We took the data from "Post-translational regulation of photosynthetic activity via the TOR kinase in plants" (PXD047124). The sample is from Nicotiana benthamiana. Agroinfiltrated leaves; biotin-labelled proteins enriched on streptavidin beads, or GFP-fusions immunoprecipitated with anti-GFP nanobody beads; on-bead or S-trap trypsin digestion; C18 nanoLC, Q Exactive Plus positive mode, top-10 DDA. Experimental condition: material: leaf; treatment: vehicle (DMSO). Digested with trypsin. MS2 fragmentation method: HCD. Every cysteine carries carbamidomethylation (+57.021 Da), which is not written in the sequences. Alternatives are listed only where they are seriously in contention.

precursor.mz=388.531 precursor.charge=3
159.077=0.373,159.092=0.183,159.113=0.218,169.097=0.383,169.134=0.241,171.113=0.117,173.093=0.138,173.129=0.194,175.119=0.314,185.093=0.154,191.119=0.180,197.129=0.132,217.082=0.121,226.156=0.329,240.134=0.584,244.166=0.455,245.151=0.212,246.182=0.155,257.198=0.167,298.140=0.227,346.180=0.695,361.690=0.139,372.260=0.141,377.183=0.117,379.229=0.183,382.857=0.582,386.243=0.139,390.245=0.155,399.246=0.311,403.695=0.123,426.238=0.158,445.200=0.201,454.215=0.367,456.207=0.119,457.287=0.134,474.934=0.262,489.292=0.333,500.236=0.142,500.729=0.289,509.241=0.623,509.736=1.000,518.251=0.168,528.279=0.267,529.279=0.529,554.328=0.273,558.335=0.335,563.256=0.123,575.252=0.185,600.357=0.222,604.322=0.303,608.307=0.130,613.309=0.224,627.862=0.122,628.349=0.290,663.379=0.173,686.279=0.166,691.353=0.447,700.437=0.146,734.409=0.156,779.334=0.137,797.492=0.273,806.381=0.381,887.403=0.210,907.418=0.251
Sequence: KQTDSDRWK (prob. 99%)
Modifications: none
Elemental formula: C49H78N16O17
Calculated monoisotopic mass: 1162.5731 Da
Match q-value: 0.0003
Order not fixed by the main ion series: R7-W8
Fragment ions: {"imm. W": 159.092, "internal-TD": 217.082, "b2-NH3": 240.134, "y3^2": 245.151, "y5^2": 346.180, "parent-NH3^3": 382.857, "y6^2": 403.695, "y7^2": 454.215, "b4-NH3": 456.207, "y3": 489.292, "b8-H2O^2": 500.236, "b8-NH3^2": 500.729, "b8^2": 509.241, "y8-NH3^2": 509.736, "y8^2": 518.251, "y4": 604.322, "y5": 691.353, "y6": 806.381, "y7": 907.418}
Probable second peptide in the scan: KPAEEKAPAEKKPK, 4+, precursor 388.48. Ions: b2 226.156, y2 244.166, y3 372.260, b4 426.238, y6 700.437, y7 797.492